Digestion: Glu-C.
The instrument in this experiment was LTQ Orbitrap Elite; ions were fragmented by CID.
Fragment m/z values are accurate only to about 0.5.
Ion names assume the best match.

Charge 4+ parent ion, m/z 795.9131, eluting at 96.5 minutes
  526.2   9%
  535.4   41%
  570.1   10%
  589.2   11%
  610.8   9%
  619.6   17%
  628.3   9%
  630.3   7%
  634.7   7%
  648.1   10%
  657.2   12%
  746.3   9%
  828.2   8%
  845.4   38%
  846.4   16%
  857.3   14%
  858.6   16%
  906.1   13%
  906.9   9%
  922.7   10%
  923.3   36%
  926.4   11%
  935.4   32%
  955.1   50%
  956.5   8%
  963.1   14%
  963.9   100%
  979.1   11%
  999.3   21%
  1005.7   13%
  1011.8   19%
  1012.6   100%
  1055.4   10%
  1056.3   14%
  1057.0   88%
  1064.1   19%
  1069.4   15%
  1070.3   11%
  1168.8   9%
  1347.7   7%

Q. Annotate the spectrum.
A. y10++ = 535.4 | b12++ = 628.3 | b13++ = 657.2 | b7+ = 746.3 | b8+ = 845.4 | b8+ isotope = 846.4 | y8+ = 857.3 | b18++ = 906.1 | y18++ = 935.4 | y19++ = 963.9 | b29+++ = 979.1 | b20++ = 999.3 | b10+ = 1055.4 | b21++ = 1057.0 | y10+ = 1069.4 | y10+ isotope = 1070.3 | y23++ = 1168.8

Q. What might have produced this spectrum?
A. KAAQTVFVPLTVGGGIRDVSDPDGTFHPAVE [99%]

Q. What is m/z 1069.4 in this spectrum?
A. The ion y10+ gives the peak at m/z 1069.4; it corresponds to the last 10 residues (PDGTFHPAVE), charge 1+.

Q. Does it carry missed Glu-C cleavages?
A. The peptide contains none.

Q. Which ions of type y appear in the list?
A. y8, y10, y18, y19 and y23.